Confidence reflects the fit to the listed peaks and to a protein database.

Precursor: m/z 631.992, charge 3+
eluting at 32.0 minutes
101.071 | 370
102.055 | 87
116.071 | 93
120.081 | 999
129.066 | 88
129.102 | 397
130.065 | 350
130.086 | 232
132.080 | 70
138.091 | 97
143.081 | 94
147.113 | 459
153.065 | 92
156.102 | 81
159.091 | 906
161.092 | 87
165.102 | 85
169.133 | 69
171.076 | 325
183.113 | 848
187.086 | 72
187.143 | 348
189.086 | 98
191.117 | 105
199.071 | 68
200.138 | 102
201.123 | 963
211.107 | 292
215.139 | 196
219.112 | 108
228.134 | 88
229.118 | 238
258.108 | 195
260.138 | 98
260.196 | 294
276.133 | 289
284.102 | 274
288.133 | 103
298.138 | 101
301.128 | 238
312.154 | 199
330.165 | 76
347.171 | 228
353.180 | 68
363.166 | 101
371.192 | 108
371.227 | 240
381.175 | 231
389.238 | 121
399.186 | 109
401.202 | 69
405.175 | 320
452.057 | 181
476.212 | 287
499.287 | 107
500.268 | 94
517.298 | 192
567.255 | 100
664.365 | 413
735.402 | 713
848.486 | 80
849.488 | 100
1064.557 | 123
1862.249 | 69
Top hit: EVSTWNLDTLAFQELK - confident
PTMs: none
Bond coverage: 9 of 15
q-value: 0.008
From protein: Myocilin (MYOC, Q99972)
Position in protein: 201-216
Precursor neutral mass: 1892.954 Da
Order taken from the database: E1-V2, S3-L7, D8-T9
Interpreted peaks:
* 101.071 = Q immonium
* 102.055 = a1
* 120.081 = F immonium
* 129.102 = y1-H2O
* 130.086 = y1-NH3
* 147.113 = y1
* 159.091 = W immonium
* 161.092 = int ST-CO
* 171.076 = int ST-H2O
* 187.143 = int TL-CO
* 189.086 = int ST
* 191.117 = int AF-CO
* 200.138 = int NL-CO
* 201.123 = a2
* 211.107 = b2-H2O
* 215.139 = int TL
* 219.112 = int AF
* 228.134 = int NL
* 229.118 = b2
* 258.108 = int QE
* 260.138 = int TW-CO
* 260.196 = y2
* 276.133 = int FQ
* 288.133 = int TW
* 298.138 = b3-H2O
* 301.128 = int WN
* 312.154 = int LDT-H2O
* 330.165 = int LDT
* 347.171 = int AFQ
* 353.180 = int QEL-H2O
* 371.192 = int QEL
* 371.227 = y3-H2O
* 389.238 = y3
* 399.186 = b4-H2O
* 401.202 = int DTLA
* 405.175 = int FQE
* 476.212 = int AFQE
* 499.287 = y4-H2O
* 500.268 = y4-NH3
* 517.298 = y4
* 664.365 = y5
* 735.402 = y6
* 848.486 = y7
* 1064.557 = y9

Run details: The sample comes from Homo sapiens. Enzyme: trypsin. Note that the instrument was Q Exactive.